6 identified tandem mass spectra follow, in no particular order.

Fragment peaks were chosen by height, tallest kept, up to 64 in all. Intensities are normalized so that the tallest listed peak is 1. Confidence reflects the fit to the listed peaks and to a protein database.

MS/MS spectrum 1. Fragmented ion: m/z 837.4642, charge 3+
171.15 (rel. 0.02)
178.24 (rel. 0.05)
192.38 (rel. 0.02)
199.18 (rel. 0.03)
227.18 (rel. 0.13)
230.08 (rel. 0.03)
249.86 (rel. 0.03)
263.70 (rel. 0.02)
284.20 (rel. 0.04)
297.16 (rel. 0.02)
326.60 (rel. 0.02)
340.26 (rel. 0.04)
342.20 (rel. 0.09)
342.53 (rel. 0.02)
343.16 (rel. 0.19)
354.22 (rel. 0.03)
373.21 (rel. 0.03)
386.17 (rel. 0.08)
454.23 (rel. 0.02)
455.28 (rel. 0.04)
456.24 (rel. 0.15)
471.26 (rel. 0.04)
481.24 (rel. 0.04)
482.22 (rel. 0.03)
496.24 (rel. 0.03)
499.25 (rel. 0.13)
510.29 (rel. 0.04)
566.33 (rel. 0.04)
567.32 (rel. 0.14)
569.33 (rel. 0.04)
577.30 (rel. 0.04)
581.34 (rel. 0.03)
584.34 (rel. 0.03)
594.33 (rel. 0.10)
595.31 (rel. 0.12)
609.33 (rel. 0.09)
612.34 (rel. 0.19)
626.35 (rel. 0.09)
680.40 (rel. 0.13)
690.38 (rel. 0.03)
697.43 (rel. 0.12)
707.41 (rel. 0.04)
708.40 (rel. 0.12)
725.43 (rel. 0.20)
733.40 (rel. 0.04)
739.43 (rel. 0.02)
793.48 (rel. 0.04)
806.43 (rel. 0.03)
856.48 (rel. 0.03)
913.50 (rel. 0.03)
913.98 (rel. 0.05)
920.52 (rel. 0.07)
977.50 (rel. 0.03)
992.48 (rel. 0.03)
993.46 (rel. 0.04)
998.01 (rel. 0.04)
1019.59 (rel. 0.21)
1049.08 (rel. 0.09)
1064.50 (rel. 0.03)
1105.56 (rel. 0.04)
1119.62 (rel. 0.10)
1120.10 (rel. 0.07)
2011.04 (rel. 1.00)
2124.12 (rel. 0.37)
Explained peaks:
  354.22 b4
  920.52 b9
  1019.59 b10
  510.29 b10^2
  806.43 b15^2
  913.50 b17^2
  977.50 b18^2
  2011.04 b19
  2124.12 b20
  284.20 int(GIL)
  342.20 int(LEV)
  343.16 int(VDQ)
  456.24 int(NLEV)
  567.32 int(PLNLE)
Peptide candidates:
* KGPAPLNLEVPPHNFVDQGILVVG (90%)
Mods: none | Elemental formula: C116H184N30O32 | Protein's organism: Trichoplusia ni

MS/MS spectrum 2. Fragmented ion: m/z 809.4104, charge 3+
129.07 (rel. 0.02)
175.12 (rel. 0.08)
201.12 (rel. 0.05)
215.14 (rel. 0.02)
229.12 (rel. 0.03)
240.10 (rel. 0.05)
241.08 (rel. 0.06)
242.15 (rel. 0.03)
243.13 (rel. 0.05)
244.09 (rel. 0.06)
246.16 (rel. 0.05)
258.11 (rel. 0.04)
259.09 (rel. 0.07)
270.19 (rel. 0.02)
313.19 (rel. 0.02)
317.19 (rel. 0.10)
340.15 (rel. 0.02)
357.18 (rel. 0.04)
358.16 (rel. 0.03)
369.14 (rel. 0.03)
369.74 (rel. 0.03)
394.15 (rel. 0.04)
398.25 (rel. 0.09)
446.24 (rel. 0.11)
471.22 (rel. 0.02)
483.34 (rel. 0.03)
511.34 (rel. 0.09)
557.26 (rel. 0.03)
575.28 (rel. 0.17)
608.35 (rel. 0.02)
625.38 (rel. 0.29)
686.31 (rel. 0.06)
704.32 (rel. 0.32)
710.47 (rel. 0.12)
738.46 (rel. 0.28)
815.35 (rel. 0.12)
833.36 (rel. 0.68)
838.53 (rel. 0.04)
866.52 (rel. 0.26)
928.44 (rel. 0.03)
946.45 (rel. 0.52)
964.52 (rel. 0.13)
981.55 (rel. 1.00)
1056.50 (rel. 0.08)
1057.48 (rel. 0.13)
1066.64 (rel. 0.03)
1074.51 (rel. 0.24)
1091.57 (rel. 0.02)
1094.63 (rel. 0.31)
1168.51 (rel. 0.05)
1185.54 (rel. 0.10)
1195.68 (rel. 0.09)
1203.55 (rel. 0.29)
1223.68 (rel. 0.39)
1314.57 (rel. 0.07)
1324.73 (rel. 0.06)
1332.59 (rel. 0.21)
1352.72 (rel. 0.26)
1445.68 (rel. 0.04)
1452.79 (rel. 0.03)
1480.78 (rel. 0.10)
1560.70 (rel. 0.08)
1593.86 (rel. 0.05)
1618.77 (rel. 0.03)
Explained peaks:
  175.12 y1
  246.16 y2
  317.19 y3
  446.24 y4
  575.28 y5
  704.32 y6
  833.36 y7
  946.45 y8
  1074.51 y9
  1203.55 y10
  1332.59 y11
  1445.68 y12
  1560.70 y13
  270.19 b2
  398.25 b3
  511.34 b4
  625.38 b5
  313.19 b5^2
  738.46 b6
  369.74 b6^2
  866.52 b7
  981.55 b8
  1094.63 b9
  1223.68 b10
  1352.72 b11
  1480.78 b12
  1593.86 b13
  557.26 y5-H2O
  686.31 y6-H2O
  815.35 y7-H2O
  928.44 y8-H2O
  1056.50 y9-H2O
  1057.48 y9-NH3
  1185.54 y10-H2O
  1314.57 y11-H2O
  608.35 b5-NH3
  964.52 b8-NH3
  483.34 a4
  710.47 a6
  838.53 a7
  1066.64 a9
  1195.68 a10
  1324.73 a11
  201.12 int(DL-CO)
  215.14 int(LE-CO)
  229.12 int(DL)
  240.10 int(EQ-H2O)
  241.08 int(EE-H2O)
  242.15 int(LQ)
  243.13 int(LE)
  244.09 int(QD)
  258.11 int(EQ)
  259.09 int(EE)
  340.15 int(DLE-H2O)
  357.18 int(IQD)
  358.16 int(DLE)
  471.22 int(NIQD)
Peptide candidates:
* RLQLNIQDLEEQLEEEEAAR (99%)
Mods: none | Elemental formula: C101H168N30O39

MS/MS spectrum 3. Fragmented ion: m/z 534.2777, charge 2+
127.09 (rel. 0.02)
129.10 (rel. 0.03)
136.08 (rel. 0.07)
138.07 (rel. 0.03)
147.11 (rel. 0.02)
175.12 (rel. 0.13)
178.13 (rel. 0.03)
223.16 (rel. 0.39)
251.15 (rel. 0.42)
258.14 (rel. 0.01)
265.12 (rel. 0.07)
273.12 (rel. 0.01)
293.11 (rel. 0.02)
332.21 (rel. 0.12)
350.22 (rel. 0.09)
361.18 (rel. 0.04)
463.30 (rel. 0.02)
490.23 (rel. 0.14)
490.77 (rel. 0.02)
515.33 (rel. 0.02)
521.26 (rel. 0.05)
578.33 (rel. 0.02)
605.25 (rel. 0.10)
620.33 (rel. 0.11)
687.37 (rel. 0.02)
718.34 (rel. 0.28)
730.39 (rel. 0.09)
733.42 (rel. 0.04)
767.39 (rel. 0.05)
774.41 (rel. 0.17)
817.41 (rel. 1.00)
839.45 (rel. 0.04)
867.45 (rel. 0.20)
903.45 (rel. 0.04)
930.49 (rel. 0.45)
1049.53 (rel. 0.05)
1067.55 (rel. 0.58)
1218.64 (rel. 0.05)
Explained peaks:
  175.12 y1
  361.18 y3
  490.23 y4
  605.25 y5
  718.34 y6
  817.41 y7
  930.49 y8
  251.15 b2
  350.22 b3
  463.30 b4
  578.33 b5
  273.12 y2-NH3
  332.21 b3-H2O
  223.16 a2
  1067.55 p
Peptide candidates:
* HLVLDEADR (99%)
Mods: none | Elemental formula: C45H74N14O16

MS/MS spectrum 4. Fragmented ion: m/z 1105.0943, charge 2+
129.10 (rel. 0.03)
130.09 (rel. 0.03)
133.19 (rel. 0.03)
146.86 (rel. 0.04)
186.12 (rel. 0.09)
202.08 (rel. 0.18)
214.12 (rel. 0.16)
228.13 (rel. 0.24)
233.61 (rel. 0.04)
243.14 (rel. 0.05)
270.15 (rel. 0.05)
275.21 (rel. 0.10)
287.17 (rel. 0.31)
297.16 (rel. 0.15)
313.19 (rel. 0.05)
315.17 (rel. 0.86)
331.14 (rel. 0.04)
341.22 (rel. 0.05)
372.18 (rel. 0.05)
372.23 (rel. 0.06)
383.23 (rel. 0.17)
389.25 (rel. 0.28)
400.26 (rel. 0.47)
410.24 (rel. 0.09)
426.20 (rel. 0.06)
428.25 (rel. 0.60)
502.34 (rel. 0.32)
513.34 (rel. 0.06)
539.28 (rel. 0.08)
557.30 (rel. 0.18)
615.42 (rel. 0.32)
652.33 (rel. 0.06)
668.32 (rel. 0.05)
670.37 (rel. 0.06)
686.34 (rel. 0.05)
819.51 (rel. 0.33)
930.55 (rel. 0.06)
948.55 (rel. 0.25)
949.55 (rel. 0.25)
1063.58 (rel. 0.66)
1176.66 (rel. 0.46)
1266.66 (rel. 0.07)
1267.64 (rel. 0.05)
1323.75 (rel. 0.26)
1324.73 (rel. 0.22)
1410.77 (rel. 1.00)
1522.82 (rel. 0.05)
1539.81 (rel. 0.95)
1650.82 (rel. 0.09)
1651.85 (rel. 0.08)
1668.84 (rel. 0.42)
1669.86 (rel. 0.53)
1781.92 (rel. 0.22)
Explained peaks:
  275.21 y2
  389.25 y3
  502.34 y4
  615.42 y5
  819.51 y7
  948.55 y8
  1063.58 y9
  1176.66 y10
  1323.75 y11
  1410.77 y12
  1539.81 y13
  1668.84 y14
  1781.92 y15
  315.17 b4
  428.25 b5
  670.37 b7
  129.10 y1-H2O
  130.09 y1-NH3
  372.23 y3-NH3
  930.55 y8-H2O
  1650.82 y14-H2O
  1651.85 y14-NH3
  297.16 b4-H2O
  410.24 b5-H2O
  287.17 a4
  400.26 a5
  202.08 int(SGG)
  228.13 int(LN)
  341.22 int(LLN)
  372.18 int(LEE)
  949.55 y8 M+1
  1669.86 y14 M+1
Peptide candidates:
* ISGGLLEESFLDEGFLLNKK (99%)
Mods: none | Elemental formula: C101H161N23O32

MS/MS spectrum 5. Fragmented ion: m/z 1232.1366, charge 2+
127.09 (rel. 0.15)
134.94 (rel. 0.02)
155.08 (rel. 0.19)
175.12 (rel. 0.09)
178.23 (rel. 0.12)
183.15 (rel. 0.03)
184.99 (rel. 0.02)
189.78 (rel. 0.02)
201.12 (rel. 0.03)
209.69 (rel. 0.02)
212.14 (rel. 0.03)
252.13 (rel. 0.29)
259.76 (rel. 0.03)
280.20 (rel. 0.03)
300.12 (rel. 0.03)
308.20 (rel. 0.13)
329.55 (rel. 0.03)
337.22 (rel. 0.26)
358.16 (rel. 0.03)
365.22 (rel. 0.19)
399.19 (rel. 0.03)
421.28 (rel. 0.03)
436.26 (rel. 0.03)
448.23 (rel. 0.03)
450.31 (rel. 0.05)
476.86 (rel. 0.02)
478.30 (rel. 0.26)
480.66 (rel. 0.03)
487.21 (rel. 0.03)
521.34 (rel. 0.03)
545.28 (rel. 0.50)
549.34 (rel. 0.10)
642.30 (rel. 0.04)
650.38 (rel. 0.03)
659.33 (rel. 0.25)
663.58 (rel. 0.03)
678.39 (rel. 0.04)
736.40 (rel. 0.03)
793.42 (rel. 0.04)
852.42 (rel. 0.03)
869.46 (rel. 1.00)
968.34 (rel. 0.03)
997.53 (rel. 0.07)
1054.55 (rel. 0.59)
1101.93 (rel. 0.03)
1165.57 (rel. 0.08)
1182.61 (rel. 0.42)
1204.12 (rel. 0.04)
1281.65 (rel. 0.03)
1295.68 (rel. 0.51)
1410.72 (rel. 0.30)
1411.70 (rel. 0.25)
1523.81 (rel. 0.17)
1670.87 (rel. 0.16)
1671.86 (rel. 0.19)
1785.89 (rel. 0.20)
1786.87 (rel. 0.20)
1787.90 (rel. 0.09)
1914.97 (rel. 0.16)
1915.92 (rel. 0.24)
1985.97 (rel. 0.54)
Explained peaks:
  175.12 y1
  448.23 y3
  545.28 y4
  659.33 y5
  869.46 y7
  997.53 y8
  1054.55 y9
  1182.61 y10
  1295.68 y11
  1410.72 y12
  1523.81 y13
  1670.87 y14
  1785.89 y15
  1914.97 y16
  1985.97 y17
  155.08 b2
  252.13 b3
  365.22 b4
  478.30 b5
  549.34 b6
  678.39 b7
  793.42 b8
  1281.65 b12
  642.30 y5-NH3
  1165.57 y10-NH3
  1787.90 b17-NH3
  127.09 a2
  337.22 a4
  450.31 a5
  521.34 a6
  308.20 int(PPI)
  421.28 int(PPIL)
Peptide candidates:
* GPPILAEDFLDIQGQPINPWSR (99%)
Mods: none | Elemental formula: C113H171N29O33

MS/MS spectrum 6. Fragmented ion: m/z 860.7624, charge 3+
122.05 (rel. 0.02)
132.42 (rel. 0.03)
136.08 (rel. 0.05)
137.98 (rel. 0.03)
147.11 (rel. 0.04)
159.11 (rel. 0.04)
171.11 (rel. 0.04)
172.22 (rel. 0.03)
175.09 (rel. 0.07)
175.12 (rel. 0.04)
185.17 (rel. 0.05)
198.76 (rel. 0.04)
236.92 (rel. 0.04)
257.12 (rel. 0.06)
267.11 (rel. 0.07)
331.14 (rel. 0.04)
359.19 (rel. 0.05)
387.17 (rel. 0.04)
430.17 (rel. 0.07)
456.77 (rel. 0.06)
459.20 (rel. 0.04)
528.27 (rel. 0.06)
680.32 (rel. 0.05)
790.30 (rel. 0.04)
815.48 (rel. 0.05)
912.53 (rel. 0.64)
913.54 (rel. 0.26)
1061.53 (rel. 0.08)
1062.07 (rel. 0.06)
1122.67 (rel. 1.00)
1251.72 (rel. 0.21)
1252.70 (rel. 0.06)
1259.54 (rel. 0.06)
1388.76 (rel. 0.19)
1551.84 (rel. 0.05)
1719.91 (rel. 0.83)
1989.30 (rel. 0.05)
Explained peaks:
  175.12 y1
  815.48 y7
  912.53 y8
  456.77 y8^2
  1122.67 y10
  1251.72 y11
  1388.76 y12
  1551.84 y13
  1061.53 y17^2
  331.14 b3
  459.20 b4
  175.09 a2
  257.12 int(QQ)
  267.11 int(HE)
  430.17 int(YHE)
  136.08 immonium Y
Peptide candidates:
* MAQQYYLMYHEPIPTAQLVQR (90%)
Mods: none | Elemental formula: C117H178N30O32S2

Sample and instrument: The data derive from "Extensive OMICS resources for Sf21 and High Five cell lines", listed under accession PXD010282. The study's record names Spodoptera frugiperda and Trichoplusia ni. Proteins were subjected to digestion with trypsin. Multiply charged fragments may be listed at their singly charged m/z, since the data were charge-deconvoluted.